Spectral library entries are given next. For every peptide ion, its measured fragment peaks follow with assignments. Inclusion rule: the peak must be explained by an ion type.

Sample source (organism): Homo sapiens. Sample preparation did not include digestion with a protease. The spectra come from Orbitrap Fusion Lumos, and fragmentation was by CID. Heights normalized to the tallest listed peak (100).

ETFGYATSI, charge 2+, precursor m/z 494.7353
189.086 ... 3 <internal-TS>
201.123 ... 4 <y2-18>
219.134 ... 20 <y2>
320.181 ... 18 <y3>
373.207 ... 16 <y4-18>
391.218 ... 90 <y4>
417.176 ... 3 <b4-18>
580.240 ... 39 <b5-18>
593.293 ... 6 <y6-18>
598.250 ... 100 <b5>
611.303 ... 3 <y6>
669.287 ... 23 <b6>
752.328 ... 5 <b7-18>
770.335 ... 26 <b7>
839.356 ... 8 <b8-18>
857.367 ... 18 <b8>
Chance of being right: 99%

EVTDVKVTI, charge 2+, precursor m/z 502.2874
201.123 ... 12 <a2>
233.149 ... 18 <y2>
312.155 ... 6 <b3-18>
388.232 ... 12 <y7(2+)>
427.182 ... 42 <b4-18>
427.733 ... 14 <b8-18(2+)>
460.312 ... 100 <y4>
526.251 ... 58 <b5-18>
544.261 ... 8 <b5>
559.380 ... 13 <y5>
674.408 ... 10 <y6>
753.414 ... 25 <b7-18>
775.456 ... 32 <y7>
854.461 ... 34 <b8-18>
872.471 ... 12 <b8>
Chance of being right: 99%

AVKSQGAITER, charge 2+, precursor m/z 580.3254
299.207 ... 5 <b3>
386.238 ... 6 <b4>
405.208 ... 9 <y3>
486.265 ... 5 <y9-18(2+)>
486.761 ... 6 <y9-17(2+)>
495.272 ... 92 <y9(2+)>
518.290 ... 8 <y4>
589.331 ... 5 <y5>
646.353 ... 42 <y6>
757.383 ... 6 <y7-17>
774.411 ... 35 <y7>
843.431 ... 8 <y8-18>
861.442 ... 100 <y8>
989.534 ... 17 <y9>
Chance of being right: 99%

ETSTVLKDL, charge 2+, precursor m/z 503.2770
247.128 ... 17 <y2>
357.212 ... 9 <y3-18>
375.223 ... 81 <y3>
388.232 ... 8 <y7(2+)>
401.166 ... 14 <b4-18>
488.307 ... 100 <y4>
518.247 ... 9 <b5>
587.376 ... 24 <y5>
613.319 ... 56 <b6-18>
631.331 ... 7 <b6>
688.429 ... 12 <y6>
759.427 ... 18 <b7>
775.456 ... 27 <y7>
856.440 ... 63 <b8-18>
874.454 ... 16 <b8>
Chance of being right: 99%

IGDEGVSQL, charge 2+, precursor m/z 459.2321
216.098 ... 5 <internal-SQ>
243.133 ... 7 <y2-17>
286.139 ... 1 <b3>
330.165 ... 4 <y3-17>
347.192 ... 70 <y3>
415.182 ... 1 <b4>
553.263 ... 5 <b6-18>
571.271 ... 100 <b6>
640.293 ... 4 <b7-18>
658.303 ... 1 <b7>
768.347 ... 3 <b8-18>
769.337 ... 3 <b8-17>
786.361 ... 19 <b8>
Chance of being right: 99%

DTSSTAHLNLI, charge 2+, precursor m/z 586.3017
217.081 ... 4 <b2>
245.185 ... 10 <y2>
286.103 ... 2 <b3-18>
474.183 ... 2 <b5-18>
478.264 ... 7 <y9(2+)>
511.748 ... 42 <b10-18(2+)>
520.754 ... 100 <b10(2+)>
680.409 ... 7 <y6>
700.288 ... 5 <b7>
781.457 ... 5 <y7>
813.372 ... 7 <b8>
868.487 ... 7 <y8>
910.394 ... 5 <b9-17>
927.414 ... 28 <b9>
938.493 ... 7 <y9-17>
955.520 ... 9 <y9>
1022.488 ... 3 <b10-18>
1023.472 ... 9 <b10-17>
1040.501 ... 43 <b10>
Chance of being right: 99%